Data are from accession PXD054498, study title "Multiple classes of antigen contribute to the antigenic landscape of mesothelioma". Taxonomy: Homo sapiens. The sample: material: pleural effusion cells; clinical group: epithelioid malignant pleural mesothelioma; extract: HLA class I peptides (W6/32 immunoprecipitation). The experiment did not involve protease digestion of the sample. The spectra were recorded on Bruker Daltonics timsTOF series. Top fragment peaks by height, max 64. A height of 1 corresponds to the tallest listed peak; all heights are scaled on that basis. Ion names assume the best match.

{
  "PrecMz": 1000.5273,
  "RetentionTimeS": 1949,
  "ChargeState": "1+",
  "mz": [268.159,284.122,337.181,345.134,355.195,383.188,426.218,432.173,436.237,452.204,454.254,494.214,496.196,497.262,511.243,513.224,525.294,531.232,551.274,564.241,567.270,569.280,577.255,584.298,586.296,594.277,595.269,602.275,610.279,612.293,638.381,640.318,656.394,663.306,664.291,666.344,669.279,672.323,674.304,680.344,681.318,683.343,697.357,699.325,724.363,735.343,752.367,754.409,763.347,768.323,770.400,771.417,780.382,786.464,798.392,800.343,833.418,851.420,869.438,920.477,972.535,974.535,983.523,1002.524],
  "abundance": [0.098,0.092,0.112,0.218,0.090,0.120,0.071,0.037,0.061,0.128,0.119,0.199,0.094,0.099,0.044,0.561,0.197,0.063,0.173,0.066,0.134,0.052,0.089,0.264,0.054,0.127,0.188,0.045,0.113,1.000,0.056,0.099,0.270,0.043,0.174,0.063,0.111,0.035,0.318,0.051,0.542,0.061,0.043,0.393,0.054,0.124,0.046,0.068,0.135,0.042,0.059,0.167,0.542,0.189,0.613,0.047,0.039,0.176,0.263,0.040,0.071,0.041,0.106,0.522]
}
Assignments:
- 656.39: y7
- 771.42: y8 +D
- 345.13: b3 +TQD
- 513.22: b5 +PA
- 612.29: b6 +V
- 699.33: b7 +S
- 798.39: b8 +V
- 869.44: b9 +A
- 638.38: y7-H2O
- 496.20: b5-NH3
- 594.28: b6-H2O
- 595.27: b6-NH3
- 681.32: b7-H2O
- 780.38: b8-H2O
- 851.42: b9-H2O
- 584.30: a6
- 770.40: a8
- 268.16: internal PAV
- 284.12: internal DPA
- 355.20: internal PAVS
- 383.19: internal DPAV
- 525.29: internal PAVSVA
Putative peptide: TQDPAVSVAL
Probability correct: 0.99
Competing matches: n/a
Chemical formula: C43H73N11O16; Monoisotopic mass: 999.5237 Da; Precursor mass error: -3.6 ppm; Bond coverage: 7 of 9; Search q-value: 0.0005; Protein: Immunoglobulin lambda variable 3-19 (IGLV3-19, P01714); Residues the ladder does not order: T1-Q2, P4-A5